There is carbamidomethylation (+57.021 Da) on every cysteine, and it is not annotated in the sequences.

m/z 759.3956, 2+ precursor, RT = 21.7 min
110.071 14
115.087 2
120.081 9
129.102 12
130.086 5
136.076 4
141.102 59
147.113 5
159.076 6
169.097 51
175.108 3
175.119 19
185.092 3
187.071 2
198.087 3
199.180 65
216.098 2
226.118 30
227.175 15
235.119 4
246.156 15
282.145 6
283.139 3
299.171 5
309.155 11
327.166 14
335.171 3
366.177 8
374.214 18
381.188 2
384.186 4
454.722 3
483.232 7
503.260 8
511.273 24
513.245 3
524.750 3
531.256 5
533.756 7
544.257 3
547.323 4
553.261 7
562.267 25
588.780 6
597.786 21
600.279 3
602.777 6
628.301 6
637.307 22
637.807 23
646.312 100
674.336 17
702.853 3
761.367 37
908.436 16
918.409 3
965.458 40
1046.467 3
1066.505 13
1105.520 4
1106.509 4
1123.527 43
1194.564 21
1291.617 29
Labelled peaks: immonium H at 110.071 | immonium F at 120.081 | immonium Y at 136.076 | PA-CO internal at 141.102 | GT internal at 159.076 | PA internal at 169.097 | y_1 at 175.119 | GTG-H2O internal at 198.087 | a_2 at 199.180 | GTG internal at 216.098 | PAG internal at 226.118 | b_2 at 227.175 | y_2 at 246.156 | PAGT internal at 327.166 | y_3 at 374.214 | PAGTG internal at 384.186 | y_7(2+) at 454.722 | y_8(2+) at 483.232 | y_4 at 511.273 | y_9-H2O(2+) at 524.750 | PAGTGF internal at 531.256 | y_9(2+) at 533.756 | y_10-H2O(2+) at 553.261 | y_10(2+) at 562.267 | y_11-H2O(2+) at 588.780 | y_11(2+) at 597.786 | y_12-H2O(2+) at 637.307 | y_12-H2O(2+) iso1 at 637.807 | y_12(2+) at 646.312 | y_5 at 674.336 | y_13(2+) at 702.853 | y_6 at 761.367 | y_7 at 908.436 | y_8 at 965.458 | y_9 at 1066.505 | y_10-H2O at 1105.520 | y_10-NH3 at 1106.509 | y_10 at 1123.527 | y_11 at 1194.564 | y_12 at 1291.617
Putative IDs: {"LIPAGTGFSYHQAR": 0.99}
PTMs: none | Chemical formula: C69H104N20O19 | Error: -1.3 ppm | Explained intensity: 88% | Protein: DNA-directed RNA polymerase subunit beta' (rpoC, B6ENR2) | Location: 1356-1369 | Species: Aliivibrio salmonicida | Observed mass: 1516.777 Da

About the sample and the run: Organism(s): Aliivibrio salmonicida LFI1238. Sample details: strain: LFI1238; medium: minimal medium with 1% beta-chitin as sole carbon source; time: mid-exponential phase. Peptides were produced with trypsin as the protease. Fragment spectra were generated by HCD and measured on Q Exactive.